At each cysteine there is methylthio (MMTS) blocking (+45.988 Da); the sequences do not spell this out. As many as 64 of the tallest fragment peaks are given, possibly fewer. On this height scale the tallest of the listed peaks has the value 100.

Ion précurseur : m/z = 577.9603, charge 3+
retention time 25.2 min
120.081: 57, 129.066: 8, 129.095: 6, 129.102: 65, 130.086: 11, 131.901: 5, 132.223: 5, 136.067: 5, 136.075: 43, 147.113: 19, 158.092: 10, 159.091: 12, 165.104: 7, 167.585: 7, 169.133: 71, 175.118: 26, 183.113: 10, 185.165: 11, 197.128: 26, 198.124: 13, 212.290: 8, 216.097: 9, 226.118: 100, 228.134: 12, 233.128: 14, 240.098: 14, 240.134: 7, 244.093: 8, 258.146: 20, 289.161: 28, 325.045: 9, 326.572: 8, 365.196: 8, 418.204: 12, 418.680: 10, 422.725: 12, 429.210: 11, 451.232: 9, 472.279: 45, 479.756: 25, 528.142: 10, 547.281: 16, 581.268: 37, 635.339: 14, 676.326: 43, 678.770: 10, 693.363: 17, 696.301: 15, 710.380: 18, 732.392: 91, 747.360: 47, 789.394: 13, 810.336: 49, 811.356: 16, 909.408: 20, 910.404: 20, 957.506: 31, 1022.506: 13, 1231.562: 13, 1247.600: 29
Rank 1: INEKPQIVNDYEGGR (prob. 99%)
Formula: C74H118N22O26
Explained intensity: 26%
Fragment assignments:
120.081: 57 "?", 129.066: 8 "?", 129.095: 6 "?", 129.102: 65 "?", 130.086: 11 "?", 131.901: 5 "?", 132.223: 5 "?", 136.067: 5 "?", 136.075: 43 "imm Y", 147.113: 19 "?", 158.092: 10 "y1-NH3", 159.091: 12 "?", 165.104: 7 "?", 167.585: 7 "?", 169.133: 71 "?", 175.118: 26 "y1", 183.113: 10 "?", 185.165: 11 "?", 197.128: 26 "?", 198.124: 13 "?", 212.290: 8 "?", 216.097: 9 "?", 226.118: 100 "?", 228.134: 12 "b2", 233.128: 14 "?", 240.098: 14 "?", 240.134: 7 "?", 244.093: 8 "internal EGG", 258.146: 20 "?", 289.161: 28 "y3", 325.045: 9 "?", 326.572: 8 "?", 365.196: 8 "?", 418.204: 12 "y4", 418.680: 10 "?", 422.725: 12 "?", 429.210: 11 "?", 451.232: 9 "?", 472.279: 45 "?", 479.756: 25 "?", 528.142: 10 "?", 547.281: 16 "?", 581.268: 37 "y5", 635.339: 14 "?", 676.326: 43 "?", 678.770: 10 "?", 693.363: 17 "b6-NH3", 696.301: 15 "y6", 710.380: 18 "b6", 732.392: 91 "?", 747.360: 47 "?", 789.394: 13 "?", 810.336: 49 "y7", 811.356: 16 "?", 909.408: 20 "y8", 910.404: 20 "y8 iso1", 957.506: 31 "?", 1022.506: 13 "?", 1231.562: 13 "?", 1247.600: 29 "y11"

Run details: The sample was obtained from Diaphorina citri. Digest: trypsin. MS used: Q Exactive.